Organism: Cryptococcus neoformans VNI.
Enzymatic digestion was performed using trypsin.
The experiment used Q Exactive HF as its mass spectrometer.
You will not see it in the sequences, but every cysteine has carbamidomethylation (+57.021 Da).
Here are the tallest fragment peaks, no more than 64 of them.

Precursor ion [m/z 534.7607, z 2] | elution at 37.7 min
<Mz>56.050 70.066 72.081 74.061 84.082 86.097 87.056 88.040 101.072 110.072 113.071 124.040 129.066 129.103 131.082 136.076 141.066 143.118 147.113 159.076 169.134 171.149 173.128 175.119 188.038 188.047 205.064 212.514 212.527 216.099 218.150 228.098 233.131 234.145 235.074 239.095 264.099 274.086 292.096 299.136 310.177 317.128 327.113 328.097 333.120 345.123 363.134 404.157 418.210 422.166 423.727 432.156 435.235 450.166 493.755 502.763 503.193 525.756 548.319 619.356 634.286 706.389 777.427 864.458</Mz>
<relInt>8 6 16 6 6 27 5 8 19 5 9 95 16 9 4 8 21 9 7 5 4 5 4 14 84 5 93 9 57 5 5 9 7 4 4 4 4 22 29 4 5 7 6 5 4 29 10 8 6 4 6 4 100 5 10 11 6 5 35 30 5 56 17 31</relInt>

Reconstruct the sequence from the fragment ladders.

A precursor at m/z 534.7607 with charge 2+ means a neutral mass of 1067.507 Da.

y series, read from the C-terminus, beginning at water plus a proton (19.018):
y1 175.119: +156.101 = R
y3 435.235: +260.116 = tentatively L/I + M(+15.99), or P + Y, order unknown
y4 548.319: +113.084 = L/I
y5 619.356: +71.037 = A
y6 706.389: +87.033 = S
y7 777.427: +71.038 = A
y8 864.458: +87.031 = S
Subtracting the last y ion from MH+: 204.06 = tentatively G + M(+15.99), order unknown

b ladder, starting at 1.007 for a proton, read from the N-terminus:
b2 205.064: +204.057 = tentatively G + M(+15.99), order unknown
b3 292.096: +87.032 = S
b4 363.134: +71.038 = A
b5 450.166: +87.032 = S
b7 634.286: +184.120 = tentatively A + L/I, order unknown
From the final b ion to the full peptide (MH+, water subtracted): 416.22 = residues left unassigned

Together the steps give <204.057>SASAL<260.116>R, with each open stretch written as its mass. L is written for L/I.

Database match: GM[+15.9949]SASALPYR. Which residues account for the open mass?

- GM[+15.9949]: calculated 204.057, observed 204.057
- PY: calculated 260.116, observed 260.116
The peptide's calculated mass is 1067.507 Da.

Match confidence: 0.99
What each peak is:
- P immonium, 70.07
- L/I immonium, 86.10
- SA-CO internal, 131.08
- Y immonium, 136.08
- b2-CH4SO, 141.07
- SA internal, 159.08
- y1, 175.12
- b2, 205.06
- b3-CH4SO, 228.10
- M[+15.9949]S internal, 235.07
- a3, 264.10
- b3-H2O, 274.09
- b3, 292.10
- b4-CH4SO, 299.14
- b4-H2O, 345.12
- b4, 363.13
- y3-NH3, 418.21
- y8-H2O 2+, 423.73
- b5-H2O, 432.16
- y3, 435.24
- b5, 450.17
- precursor-CH4SO 2+, 502.76
- b6-H2O, 503.19
- precursor-H2O 2+, 525.76
- y4, 548.32
- y5, 619.36
- b7, 634.29
- y6, 706.39
- y7, 777.43
- y8, 864.46